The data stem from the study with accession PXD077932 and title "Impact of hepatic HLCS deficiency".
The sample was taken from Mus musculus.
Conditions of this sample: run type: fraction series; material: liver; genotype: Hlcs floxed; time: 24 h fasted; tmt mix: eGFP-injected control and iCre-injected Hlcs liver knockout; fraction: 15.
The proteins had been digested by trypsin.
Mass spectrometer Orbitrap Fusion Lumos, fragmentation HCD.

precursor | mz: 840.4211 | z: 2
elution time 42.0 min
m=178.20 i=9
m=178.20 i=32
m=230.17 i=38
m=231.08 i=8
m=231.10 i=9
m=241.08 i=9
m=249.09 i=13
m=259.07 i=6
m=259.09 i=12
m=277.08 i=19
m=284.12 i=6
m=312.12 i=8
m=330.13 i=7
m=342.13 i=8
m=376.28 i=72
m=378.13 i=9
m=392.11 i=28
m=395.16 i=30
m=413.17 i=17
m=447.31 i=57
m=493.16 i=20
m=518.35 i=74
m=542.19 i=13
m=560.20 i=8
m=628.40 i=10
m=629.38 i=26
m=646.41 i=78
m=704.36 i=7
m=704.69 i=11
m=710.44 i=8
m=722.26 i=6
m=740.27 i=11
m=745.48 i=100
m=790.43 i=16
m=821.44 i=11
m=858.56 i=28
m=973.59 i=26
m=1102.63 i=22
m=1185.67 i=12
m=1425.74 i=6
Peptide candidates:
1. EEATM[Oxidation]EDIVQAAK[TMT6plex] (confident, 99%)
Monoisotopic mass: 1678.8287 Da
Error: -0.6 ppm
Intensity explained: 80%
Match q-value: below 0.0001
From protein: Bile salt export pump (Abcb11, Q9QY30)
Location: 521-533
Protein's organism: Mus musculus
Ions assigned: 230.17 = tag ion, 231.08 = int TM[Oxidation]-H2O, 231.10 = a2, 241.08 = b2-H2O, 249.09 = int TM[Oxidation], 259.07 = int M[Oxidation]E-H2O, 259.09 = b2, 277.08 = int M[Oxidation]E, 312.12 = b3-H2O, 330.13 = b3, 376.28 = y1, 378.13 = int TM[Oxidation]E, 392.11 = int M[Oxidation]ED, 413.17 = b4-H2O, 447.31 = y2, 493.16 = int TM[Oxidation]ED, 518.35 = y3, 560.20 = b5-H2O, 628.40 = y4-H2O, 629.38 = y4-NH3, 646.41 = y4, 745.48 = y5, 858.56 = y6, 973.59 = y7, 1102.63 = y8, 1185.67 = y9-CH4SO